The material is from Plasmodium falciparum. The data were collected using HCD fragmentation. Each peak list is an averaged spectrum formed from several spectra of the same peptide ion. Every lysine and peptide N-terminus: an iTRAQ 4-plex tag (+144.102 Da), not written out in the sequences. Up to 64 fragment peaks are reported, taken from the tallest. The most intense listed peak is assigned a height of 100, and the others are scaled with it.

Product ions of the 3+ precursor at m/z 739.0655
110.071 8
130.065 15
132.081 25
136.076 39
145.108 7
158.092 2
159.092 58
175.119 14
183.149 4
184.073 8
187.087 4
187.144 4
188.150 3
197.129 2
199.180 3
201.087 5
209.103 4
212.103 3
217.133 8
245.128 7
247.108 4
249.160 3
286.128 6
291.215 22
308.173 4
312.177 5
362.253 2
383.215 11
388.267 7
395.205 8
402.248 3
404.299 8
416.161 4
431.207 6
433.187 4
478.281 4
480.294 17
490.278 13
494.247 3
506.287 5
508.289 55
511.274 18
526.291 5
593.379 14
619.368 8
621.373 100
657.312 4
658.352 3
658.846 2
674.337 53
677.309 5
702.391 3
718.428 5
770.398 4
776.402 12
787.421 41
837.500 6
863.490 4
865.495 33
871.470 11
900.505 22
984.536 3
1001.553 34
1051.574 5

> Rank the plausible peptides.
YSLLPFWYTLLYQAHR (prob. 0.99)

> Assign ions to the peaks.
b4 at 621.373, immonium W at 159.092, b3 at 508.289, y5 at 674.337, y6 at 787.421, immonium Y at 136.076, y8 at 1001.553, b6 at 865.495, y7 at 900.505, y4 at 511.274, a3 at 480.294, y1 at 175.119, a4 at 593.379, b3-18 at 490.278, y3 at 383.215, PF-28 internal at 217.133, immonium H at 110.071, b2 at 395.205, PF internal at 245.128, intact tag at 145.108, a6 at 837.500, PFW internal at 431.207, b7 at 1051.574, b5 at 718.428, y2 at 312.177, b1 at 308.173, y6-17 at 770.398, y5-17 at 657.312, AH internal at 209.103, y4-17 at 494.247, y1-17 at 158.092

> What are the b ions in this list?
b1, b2, b3, b4, b5, b6 and b7.

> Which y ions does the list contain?
y1, y2, y3, y4, y5, y6, y7 and y8.